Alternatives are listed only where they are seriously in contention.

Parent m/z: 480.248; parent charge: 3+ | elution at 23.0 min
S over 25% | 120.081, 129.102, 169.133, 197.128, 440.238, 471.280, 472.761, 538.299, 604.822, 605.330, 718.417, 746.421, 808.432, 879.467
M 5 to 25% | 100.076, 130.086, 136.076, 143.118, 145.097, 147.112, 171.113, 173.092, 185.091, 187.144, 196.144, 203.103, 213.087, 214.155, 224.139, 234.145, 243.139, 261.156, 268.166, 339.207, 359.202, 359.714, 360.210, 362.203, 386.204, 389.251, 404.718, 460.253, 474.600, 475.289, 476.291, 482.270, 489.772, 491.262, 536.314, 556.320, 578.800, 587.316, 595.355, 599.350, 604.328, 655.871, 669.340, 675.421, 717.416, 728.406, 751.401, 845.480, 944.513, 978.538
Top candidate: TENIFRDSSLTR
Assignment confidence: good, 90%
Mods: none | Molecular formula: C60H99N19O22 | Intensity explained: 11% | Backbone bonds with an ion: 5 of 11 | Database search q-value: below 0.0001 | Taxon: Akkermansia muciniphila | Precursor neutral mass: 1437.722 Da | Order not shown by the fragments: N3-I4, F5-S8, L10-R12
Assignments: 389.25 (y3); 476.29 (y4); 491.26 (y8^2); 604.82 (y10^2); 669.34 (y11^2); 213.09 (b2-H2O); 203.10 (a2); 120.08 (imm F)
Probably mixed in: ATIANKFVPVAGGSAFKNK [z=4] - 147.11 (y1); 173.09 (b2); 261.16 (y2); 599.35 (b6); 746.42 (b7); 808.43 (y8); 879.47 (y9); 978.54 (y10)

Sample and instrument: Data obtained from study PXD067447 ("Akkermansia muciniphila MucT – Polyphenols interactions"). Taxon: Akkermansia muciniphila ATCC BAA-835. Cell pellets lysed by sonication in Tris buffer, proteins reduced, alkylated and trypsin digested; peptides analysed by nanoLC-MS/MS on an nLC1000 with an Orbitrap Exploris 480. Sample details: strain: MucT (ATCC BAA-835); material: cells; medium: basal medium; treatment: vehicle control; time: 21 h. Protease: trypsin. Instrument and fragmentation method: Orbitrap Exploris 480, HCD.